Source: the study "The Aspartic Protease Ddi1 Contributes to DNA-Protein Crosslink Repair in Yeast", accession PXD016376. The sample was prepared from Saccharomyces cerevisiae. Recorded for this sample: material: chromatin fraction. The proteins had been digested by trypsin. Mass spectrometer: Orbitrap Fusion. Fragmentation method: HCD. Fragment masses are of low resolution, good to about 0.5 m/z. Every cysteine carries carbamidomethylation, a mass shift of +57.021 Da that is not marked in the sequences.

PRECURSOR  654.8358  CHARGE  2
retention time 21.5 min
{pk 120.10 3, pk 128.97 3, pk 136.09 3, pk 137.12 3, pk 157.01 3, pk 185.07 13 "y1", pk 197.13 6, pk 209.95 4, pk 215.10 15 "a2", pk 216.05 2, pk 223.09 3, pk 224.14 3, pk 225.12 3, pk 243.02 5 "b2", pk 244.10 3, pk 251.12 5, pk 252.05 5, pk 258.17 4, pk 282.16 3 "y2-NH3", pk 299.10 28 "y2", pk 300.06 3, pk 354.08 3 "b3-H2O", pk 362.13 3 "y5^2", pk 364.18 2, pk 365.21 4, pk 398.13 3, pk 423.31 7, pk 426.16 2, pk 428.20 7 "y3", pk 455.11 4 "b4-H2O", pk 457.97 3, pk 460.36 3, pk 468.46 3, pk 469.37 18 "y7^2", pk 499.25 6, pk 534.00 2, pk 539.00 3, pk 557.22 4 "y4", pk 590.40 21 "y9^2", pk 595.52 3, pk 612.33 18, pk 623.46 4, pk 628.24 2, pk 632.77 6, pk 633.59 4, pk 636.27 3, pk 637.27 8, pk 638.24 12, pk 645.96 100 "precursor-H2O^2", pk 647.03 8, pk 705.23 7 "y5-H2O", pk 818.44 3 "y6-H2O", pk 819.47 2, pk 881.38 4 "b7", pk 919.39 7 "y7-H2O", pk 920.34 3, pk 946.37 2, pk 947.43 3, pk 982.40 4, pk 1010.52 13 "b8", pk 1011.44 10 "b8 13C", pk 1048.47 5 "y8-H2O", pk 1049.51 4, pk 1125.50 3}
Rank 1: ELETLR[Label:13C(6)15N(4)]EENR[Label:13C(6)15N(4)]
Reliability: 0.99
Modified residues: a heavy SILAC label on R6 and a heavy SILAC label on R10 | Theoretical neutral mass: 1307.6584 Da | Mass error: -1.1 ppm | Backbone bonds with an ion: 8 of 9 | Protein match: Ribonucleoside-diphosphate reductase small chain 1 (RNR2, P09938) | Measured neutral mass: 1307.657 Da